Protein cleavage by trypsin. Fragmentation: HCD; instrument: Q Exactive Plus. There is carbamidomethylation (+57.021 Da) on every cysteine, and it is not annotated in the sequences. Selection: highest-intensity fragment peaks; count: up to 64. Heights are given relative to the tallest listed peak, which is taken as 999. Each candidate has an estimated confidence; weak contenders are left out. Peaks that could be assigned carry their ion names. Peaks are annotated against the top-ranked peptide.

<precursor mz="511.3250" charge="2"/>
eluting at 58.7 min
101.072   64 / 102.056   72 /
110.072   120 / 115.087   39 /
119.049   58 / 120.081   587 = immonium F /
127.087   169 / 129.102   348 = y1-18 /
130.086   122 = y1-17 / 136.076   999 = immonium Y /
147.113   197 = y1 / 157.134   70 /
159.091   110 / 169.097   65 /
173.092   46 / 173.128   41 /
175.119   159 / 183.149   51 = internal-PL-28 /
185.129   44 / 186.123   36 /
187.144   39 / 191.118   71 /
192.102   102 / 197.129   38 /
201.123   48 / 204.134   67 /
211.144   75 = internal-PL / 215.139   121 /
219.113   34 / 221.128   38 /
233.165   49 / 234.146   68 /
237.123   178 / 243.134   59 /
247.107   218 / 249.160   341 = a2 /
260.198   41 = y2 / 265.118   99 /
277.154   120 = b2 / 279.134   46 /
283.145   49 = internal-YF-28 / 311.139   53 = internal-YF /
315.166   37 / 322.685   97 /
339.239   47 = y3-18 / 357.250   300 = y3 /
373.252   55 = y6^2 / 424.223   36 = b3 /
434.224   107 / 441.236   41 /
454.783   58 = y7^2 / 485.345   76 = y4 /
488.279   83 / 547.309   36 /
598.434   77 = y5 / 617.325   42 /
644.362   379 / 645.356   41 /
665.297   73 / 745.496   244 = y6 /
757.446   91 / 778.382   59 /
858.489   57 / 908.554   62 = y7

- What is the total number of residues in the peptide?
  The peptide is 8 residues long.

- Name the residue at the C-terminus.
  Lysine, written K.

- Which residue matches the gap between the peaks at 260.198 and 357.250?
  Gap 97.052: proline (P), residue mass 97.053.

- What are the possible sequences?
  LYFIKPLK
Reliability: 99%

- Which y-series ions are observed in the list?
  y1, y2, y3, y4, y5, y6 and y7.

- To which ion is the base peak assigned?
  m/z 136.076 is identified as immonium Y, representing the immonium ion of tyrosine.